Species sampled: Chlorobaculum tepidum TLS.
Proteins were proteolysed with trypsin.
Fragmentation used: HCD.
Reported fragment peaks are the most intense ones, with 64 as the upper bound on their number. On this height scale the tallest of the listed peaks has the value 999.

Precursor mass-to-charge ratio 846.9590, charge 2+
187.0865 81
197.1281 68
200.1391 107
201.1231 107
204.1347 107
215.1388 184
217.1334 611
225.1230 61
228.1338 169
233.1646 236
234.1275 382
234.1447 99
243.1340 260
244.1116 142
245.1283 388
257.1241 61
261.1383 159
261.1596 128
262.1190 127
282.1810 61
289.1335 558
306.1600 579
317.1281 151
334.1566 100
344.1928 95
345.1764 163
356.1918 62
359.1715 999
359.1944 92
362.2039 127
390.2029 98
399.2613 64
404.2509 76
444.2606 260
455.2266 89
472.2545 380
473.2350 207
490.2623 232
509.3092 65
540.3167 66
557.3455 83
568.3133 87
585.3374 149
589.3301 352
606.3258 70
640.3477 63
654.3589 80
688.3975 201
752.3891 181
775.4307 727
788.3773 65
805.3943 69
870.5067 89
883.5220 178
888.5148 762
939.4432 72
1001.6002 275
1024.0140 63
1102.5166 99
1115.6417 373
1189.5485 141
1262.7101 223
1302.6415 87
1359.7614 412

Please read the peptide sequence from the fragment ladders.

For precursor m/z 846.9590 and charge 2+: neutral mass 1691.903 Da.

In the y series, reading runs from the C-terminus and begins at water plus a proton (19.018):
y2 234.1447: +215.1269 = a mass that would fit K + S
y3 362.2039: +128.0592 = Q
y4 490.2623: +128.0584 = Q
y5 589.3301: +99.0678 = V
y6 688.3975: +99.0674 = V
y7 775.4307: +87.0332 = S
y8 888.5148: +113.0841 = L/I
y9 1001.6002: +113.0854 = L/I
y10 1115.6417: +114.0415 = N
y11 1262.7101: +147.0684 = F
y12 1359.7614: +97.0513 = P
What remains between the final y ion and the whole peptide (MH+)? 333.15 = a mass that would fit F + W

Putting the steps together: <333.15>PFNLLSVVQQ<215.1269>. This is not a full sequence. Each L may be isoleucine.

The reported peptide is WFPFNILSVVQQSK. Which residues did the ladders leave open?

Gap 333.15 -> WF (333.148)
Gap 215.1269 -> SK (215.127)
Its calculated mass is 1691.904 Da, and the precursor gives 1691.903.

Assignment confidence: 99%
Interpreted peaks:
- 200.1391: int(NI-CO)
- 201.1231: int(LS)
- 217.1334: int(FP-CO)
- 228.1338: int(NI)
- 234.1447: y2
- 245.1283: int(FP)
- 257.1241: int(QQ)
- 262.1190: int(FN)
- 306.1600: a2
- 334.1566: b2
- 344.1928: y3-H2O
- 345.1764: y3-NH3
- 356.1918: int(VQQ)
- 359.1715: int(PFN)
- 362.2039: y3
- 399.2613: int(LSVV)
- 472.2545: y4-H2O
- 473.2350: y4-NH3
- 490.2623: y4
- 585.3374: int(PFNIL)
- 589.3301: y5
- 688.3975: y6
- 775.4307: y7
- 788.3773: b6-NH3
- 870.5067: y8-H2O
- 888.5148: y8
- 1001.6002: y9
- 1115.6417: y10
- 1262.7101: y11
- 1359.7614: y12